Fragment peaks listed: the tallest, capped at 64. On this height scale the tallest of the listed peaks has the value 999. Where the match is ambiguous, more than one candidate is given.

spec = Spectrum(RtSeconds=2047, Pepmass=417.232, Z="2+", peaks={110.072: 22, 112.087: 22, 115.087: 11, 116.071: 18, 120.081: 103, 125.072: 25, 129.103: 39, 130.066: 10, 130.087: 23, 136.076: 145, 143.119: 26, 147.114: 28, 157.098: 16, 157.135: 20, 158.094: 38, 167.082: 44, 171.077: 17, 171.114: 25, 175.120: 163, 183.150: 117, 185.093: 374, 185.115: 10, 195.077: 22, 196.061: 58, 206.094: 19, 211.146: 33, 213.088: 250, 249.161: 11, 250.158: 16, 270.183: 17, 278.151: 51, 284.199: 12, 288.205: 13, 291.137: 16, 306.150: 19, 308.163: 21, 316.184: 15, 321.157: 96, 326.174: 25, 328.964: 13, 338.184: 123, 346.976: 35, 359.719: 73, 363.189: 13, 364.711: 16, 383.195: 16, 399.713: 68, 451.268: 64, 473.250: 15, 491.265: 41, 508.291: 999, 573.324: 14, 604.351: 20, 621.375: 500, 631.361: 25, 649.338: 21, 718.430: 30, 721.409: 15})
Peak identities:
m/z 175.120: y1 +R
m/z 338.184: y2 +Y
m/z 451.268: y3 +L
m/z 508.291: y4 +G
m/z 621.375: y5 +I
m/z 718.430: y6 +P
m/z 359.719: y6++
m/z 213.088: b2 +DP
m/z 326.174: b3 +I
m/z 383.195: b4 +G
m/z 158.094: y1-NH3
m/z 321.157: y2-NH3
m/z 491.265: y4-NH3
m/z 604.351: y5-NH3
m/z 195.077: b2-H2O
m/z 308.163: b3-H2O
m/z 185.093: a2
m/z 143.119: int. IG-CO
m/z 171.114: int. IG
m/z 183.150: int. PI-CO
m/z 211.146: int. PI
m/z 284.199: int. IGL
m/z 112.087: immonium R-NH3
m/z 136.076: immonium Y
Plausible peptides:
  DPIGLYR	secure
Modifications: none
Elemental formula: C38H60N10O11
Share of listed intensity explained: 79%
Backbone bonds with an ion: 6 of 6
Measured neutral mass: 832.449 Da
Order not fixed by the main ion series: none

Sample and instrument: The specimen is from Saccharomyces cerevisiae. The digestion used trypsin. The spectra were recorded with HCD fragmentation.